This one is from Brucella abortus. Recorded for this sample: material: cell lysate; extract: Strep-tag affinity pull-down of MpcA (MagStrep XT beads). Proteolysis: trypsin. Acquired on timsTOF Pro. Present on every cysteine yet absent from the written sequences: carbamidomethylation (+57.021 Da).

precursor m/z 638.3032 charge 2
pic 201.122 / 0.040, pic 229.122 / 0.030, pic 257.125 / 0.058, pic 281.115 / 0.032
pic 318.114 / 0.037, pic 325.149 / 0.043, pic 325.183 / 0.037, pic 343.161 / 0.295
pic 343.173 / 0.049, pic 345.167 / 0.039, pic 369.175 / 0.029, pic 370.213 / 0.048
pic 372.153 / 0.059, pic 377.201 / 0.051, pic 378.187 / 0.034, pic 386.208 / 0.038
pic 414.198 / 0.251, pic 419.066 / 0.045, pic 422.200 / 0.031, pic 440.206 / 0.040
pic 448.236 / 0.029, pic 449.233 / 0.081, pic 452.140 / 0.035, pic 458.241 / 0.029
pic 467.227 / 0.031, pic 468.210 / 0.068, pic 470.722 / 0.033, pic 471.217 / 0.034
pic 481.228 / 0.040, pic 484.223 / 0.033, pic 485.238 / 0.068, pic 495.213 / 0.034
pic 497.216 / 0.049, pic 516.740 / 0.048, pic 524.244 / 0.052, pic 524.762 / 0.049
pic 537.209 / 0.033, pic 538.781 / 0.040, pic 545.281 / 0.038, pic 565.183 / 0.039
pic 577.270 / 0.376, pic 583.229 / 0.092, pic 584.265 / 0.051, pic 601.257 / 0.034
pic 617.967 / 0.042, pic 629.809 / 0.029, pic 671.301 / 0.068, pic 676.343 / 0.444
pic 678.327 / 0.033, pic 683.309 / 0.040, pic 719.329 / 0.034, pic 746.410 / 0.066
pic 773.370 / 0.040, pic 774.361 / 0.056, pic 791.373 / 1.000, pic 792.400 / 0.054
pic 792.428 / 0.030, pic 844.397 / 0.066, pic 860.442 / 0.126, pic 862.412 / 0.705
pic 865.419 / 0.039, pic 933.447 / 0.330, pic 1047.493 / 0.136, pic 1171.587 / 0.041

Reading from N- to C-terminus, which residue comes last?
Arginine, R.

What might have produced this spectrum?
DLNAADVEAAMR
Certainty: 0.99
Also possible: none

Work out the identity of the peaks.
201.122 → a2
229.122 → b2
257.125 → int. NAA
325.149 → b3-H2O
343.161 → b3
372.153 → int. NAAD
377.201 → y3
414.198 → b4
448.236 → y4
467.227 → y9 2+
468.210 → b5-NH3
485.238 → b5
524.244 → y10 2+
577.270 → y5
583.229 → b6-NH3
676.343 → y6
773.370 → y7-H2O
774.361 → y7-NH3
791.373 → y7
844.397 → y8-H2O
862.412 → y8
933.447 → y9
1047.493 → y10

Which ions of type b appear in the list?
b2, b3, b4 and b5.

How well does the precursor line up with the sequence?
Taking 638.3035 as the calculated m/z, the error equals -0.5 ppm.